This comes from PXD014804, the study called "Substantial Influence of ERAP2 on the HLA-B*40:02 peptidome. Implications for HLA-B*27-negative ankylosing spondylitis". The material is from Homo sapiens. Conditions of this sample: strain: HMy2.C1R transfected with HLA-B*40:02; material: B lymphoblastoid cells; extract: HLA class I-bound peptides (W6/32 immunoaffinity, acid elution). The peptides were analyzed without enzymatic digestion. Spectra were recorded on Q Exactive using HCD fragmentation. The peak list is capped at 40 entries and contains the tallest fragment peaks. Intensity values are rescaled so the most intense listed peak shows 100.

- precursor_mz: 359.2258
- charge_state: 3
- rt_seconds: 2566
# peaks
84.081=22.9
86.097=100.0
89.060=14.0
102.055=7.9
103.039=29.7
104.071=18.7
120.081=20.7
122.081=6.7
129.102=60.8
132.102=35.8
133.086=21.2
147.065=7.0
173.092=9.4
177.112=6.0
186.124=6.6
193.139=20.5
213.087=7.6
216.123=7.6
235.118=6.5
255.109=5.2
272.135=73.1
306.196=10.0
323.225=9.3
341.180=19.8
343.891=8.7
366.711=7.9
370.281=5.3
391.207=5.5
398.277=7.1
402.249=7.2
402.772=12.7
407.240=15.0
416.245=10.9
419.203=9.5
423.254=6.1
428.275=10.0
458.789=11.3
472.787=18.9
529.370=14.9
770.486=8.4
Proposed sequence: RDFKGKVLI, very strong, 99%
Chemical formula: C50H86N14O12 | Theoretical neutral mass: 1074.6550 Da | Error: +0.6 ppm | Intensity explained: 53% | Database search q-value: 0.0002 | Order taken from the database: R1-D2, G5-K6
Annotation:
84.081  imm(K-NH3)
86.097  imm(L/I)
120.081  imm(F)
132.102  y1
186.124  internal KG
255.109  b2-NH3
272.135  b2
366.711  b6²⁺
391.207  a3
398.277  internal GKVL
402.772  y7²⁺
407.240  b7-H2O²⁺
416.245  b7²⁺
419.203  b3
472.787  b8²⁺
529.370  y5